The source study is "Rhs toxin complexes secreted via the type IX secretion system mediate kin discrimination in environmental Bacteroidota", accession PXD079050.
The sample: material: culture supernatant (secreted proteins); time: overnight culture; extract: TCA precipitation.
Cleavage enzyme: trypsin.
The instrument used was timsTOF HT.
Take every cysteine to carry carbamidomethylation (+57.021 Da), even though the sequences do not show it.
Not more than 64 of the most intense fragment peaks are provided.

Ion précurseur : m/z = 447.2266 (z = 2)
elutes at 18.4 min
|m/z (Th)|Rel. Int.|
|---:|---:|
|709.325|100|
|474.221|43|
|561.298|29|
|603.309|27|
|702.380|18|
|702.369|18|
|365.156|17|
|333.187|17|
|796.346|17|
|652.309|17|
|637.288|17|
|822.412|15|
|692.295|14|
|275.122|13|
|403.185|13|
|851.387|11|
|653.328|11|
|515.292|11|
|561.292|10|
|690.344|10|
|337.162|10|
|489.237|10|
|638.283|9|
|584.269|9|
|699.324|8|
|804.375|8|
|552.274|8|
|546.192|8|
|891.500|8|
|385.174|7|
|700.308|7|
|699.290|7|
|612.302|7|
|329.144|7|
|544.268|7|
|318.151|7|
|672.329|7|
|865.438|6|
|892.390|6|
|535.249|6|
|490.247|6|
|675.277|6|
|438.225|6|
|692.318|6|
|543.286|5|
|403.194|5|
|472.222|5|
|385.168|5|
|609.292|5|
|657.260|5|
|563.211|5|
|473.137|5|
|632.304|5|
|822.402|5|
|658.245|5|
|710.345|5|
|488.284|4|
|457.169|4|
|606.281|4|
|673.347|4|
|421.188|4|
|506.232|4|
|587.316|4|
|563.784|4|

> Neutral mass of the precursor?
Computed: 892.439 Da. Method: (m/z − 1.00728) × 2.

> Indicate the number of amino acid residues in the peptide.
Residue count: 8.

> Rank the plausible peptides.
ALGYNNNK, secure, 99%

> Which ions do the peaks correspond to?
y6	709.325
y5	652.309
y7	822.412
y6-NH3	692.295
y4	489.237
prec-H2O^2	438.225
y7-NH3^2	403.194
y4-NH3	472.222
Likely interfering peptide: HHQAYVDNLNK (3+, m/z 446.89): b3 403.185, b4 474.221, y4 488.284, y5 603.309, b5 637.288, y6 702.380, y7 865.438